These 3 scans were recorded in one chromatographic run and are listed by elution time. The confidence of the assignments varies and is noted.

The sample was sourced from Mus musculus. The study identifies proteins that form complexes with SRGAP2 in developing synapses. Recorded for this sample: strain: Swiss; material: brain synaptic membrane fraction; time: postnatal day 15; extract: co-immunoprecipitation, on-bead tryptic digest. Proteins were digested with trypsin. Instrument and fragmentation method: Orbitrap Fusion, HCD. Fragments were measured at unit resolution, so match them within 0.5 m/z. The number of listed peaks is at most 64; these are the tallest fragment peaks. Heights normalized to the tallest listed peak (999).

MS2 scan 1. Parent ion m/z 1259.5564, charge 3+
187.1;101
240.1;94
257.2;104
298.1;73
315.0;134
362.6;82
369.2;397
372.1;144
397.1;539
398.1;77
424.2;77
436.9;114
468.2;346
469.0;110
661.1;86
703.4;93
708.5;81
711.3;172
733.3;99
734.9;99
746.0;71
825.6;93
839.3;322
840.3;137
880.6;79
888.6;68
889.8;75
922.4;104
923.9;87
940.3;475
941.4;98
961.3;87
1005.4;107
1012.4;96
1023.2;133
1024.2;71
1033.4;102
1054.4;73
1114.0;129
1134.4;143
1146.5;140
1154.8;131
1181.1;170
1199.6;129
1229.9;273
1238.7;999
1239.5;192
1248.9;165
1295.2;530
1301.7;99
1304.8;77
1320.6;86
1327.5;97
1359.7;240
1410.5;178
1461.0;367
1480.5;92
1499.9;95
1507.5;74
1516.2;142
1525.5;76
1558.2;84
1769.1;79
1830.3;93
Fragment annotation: none made
What it could be: no reliable match

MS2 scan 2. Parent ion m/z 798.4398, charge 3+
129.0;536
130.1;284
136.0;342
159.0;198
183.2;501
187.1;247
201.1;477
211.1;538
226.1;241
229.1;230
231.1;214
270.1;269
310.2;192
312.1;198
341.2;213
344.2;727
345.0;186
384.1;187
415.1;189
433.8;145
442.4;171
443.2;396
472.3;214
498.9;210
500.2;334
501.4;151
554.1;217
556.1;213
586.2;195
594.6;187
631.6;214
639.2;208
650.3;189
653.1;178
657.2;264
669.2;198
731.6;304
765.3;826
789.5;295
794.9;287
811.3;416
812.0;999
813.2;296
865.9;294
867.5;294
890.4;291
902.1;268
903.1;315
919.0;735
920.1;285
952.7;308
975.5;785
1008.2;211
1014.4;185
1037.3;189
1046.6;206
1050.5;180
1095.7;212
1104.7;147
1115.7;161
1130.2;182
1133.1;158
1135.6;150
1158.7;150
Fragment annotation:
500.2  y4
498.9  y8^2
1095.7  y9 +V
811.3  y14^2
975.5  y17^2 +ITI
229.1  b2 +DL
344.2  b3 +D
443.2  b4 +V
867.5  b8
211.1  b2-H2O
201.1  a2
501.4  y4 isotope
What it could be:
* DLDVITIPSKDVVMVHEPKQK with an M+2 precursor [0.98]
Monoisotopic mass: 2390.2879 Da

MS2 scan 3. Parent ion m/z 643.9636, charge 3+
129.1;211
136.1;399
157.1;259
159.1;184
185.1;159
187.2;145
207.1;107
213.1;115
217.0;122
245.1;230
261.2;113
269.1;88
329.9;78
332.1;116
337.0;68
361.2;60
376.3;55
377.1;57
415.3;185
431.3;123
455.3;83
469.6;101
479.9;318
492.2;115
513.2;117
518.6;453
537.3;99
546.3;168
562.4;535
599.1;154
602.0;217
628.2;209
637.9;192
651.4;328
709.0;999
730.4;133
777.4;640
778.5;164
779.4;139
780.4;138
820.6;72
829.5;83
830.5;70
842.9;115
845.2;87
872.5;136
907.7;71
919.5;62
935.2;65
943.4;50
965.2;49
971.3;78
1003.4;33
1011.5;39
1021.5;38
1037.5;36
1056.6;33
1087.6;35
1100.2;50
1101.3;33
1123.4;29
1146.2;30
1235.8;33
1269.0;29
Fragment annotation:
361.2  y3 +VSR
829.5  y7
415.3  y7^2
479.9  y8^2 +E
537.3  y9^2 +D
602.0  y10^2 +E
651.4  y11^2 +V
709.0  y12^2 +D
777.4  y13^2 +H
518.6  y13^3
842.9  y14^2 +M
562.4  y14^3
907.7  y15^2 +E
245.1  b2 +DE
376.3  b3 +M
513.2  b4 +H
628.2  b5 +D
971.3  b8 +VED
1100.2  b9 +E
157.1  y1-H2O
1056.6  y9-NH3
217.0  a2
637.9  prec-H2O^3
1101.3  b9 isotope
What it could be:
* DEMHDVEDELAQRVSR with an M+1 precursor [0.99]
Monoisotopic mass: 1927.8694 Da